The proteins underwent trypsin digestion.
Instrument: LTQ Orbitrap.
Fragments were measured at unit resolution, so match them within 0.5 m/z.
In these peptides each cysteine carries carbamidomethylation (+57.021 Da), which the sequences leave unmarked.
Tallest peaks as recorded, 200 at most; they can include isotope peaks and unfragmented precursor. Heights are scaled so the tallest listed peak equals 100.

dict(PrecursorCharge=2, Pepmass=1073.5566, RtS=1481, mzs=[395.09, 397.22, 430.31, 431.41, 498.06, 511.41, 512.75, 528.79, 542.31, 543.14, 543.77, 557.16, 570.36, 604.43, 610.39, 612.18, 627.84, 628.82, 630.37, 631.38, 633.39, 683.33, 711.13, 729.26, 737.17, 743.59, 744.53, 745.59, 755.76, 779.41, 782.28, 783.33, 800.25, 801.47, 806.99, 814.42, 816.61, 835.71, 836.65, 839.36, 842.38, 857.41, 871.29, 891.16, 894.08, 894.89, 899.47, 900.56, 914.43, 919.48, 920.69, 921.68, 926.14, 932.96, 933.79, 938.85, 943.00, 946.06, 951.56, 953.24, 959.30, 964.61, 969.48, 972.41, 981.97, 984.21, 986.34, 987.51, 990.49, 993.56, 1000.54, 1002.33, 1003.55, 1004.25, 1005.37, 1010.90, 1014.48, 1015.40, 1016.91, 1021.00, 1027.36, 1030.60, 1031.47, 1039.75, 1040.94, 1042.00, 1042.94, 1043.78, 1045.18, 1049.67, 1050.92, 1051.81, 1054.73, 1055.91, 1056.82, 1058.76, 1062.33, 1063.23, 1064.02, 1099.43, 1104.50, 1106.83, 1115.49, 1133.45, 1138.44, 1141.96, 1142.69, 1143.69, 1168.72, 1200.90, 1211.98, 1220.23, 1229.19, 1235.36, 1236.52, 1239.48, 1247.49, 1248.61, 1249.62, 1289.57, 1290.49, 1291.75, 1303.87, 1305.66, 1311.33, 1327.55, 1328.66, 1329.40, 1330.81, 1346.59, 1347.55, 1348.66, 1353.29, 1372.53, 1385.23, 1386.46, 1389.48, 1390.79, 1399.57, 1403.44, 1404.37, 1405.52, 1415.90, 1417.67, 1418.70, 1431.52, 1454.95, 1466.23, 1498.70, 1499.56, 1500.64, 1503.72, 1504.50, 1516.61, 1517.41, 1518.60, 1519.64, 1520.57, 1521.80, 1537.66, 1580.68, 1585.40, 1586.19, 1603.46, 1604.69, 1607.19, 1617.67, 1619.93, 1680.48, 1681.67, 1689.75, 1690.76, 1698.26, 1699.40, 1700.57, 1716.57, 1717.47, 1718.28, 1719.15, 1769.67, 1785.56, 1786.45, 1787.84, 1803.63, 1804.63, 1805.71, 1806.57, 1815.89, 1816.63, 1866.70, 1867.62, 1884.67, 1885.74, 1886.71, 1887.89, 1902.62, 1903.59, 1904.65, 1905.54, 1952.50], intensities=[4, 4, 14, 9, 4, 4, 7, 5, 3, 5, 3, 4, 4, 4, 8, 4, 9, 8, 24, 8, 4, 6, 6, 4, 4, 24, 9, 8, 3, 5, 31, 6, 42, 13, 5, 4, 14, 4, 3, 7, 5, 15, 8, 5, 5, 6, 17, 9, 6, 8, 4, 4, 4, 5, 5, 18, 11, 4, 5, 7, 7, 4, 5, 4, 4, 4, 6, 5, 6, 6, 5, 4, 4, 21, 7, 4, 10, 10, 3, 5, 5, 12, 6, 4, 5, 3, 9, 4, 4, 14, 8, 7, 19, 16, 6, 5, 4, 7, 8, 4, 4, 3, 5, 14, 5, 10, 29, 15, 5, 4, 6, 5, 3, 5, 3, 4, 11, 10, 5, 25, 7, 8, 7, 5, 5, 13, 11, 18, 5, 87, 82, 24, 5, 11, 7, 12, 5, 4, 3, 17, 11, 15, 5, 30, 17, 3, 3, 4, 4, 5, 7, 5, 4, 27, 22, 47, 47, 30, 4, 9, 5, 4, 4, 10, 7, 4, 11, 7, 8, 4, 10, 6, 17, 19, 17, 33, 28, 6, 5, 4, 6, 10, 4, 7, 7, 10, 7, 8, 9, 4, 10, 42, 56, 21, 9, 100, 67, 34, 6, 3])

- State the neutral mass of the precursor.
  2145.099 Da, obtained as 2 × (m/z − 1.00728).

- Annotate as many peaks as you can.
  1902.62	b19
1903.59	b19 isotope
1885.74	b19-17
1518.60	y15
1519.64	y15 isotope
1884.67	b19-18
800.25	y16-18^2
1716.57	b17
1717.47	b17 isotope
1516.61	b15
630.37	y6
1517.41	b15 isotope
1886.71	b19-17 isotope
1403.44	b14
430.31	y4
1386.46	b14-17
1617.67	y16
1404.37	b14 isotope
1603.46	b16
631.38	y6 isotope
1500.64	y15-18
839.36	y8-17
543.14	y5
1499.56	b15-17
612.18	y6-18

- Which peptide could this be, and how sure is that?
  VDQDAVSAGFQDGILSISVPK
Reliability: 0.95
Alternatives: -

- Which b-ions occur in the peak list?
  b14, b15, b16, b17 and b19.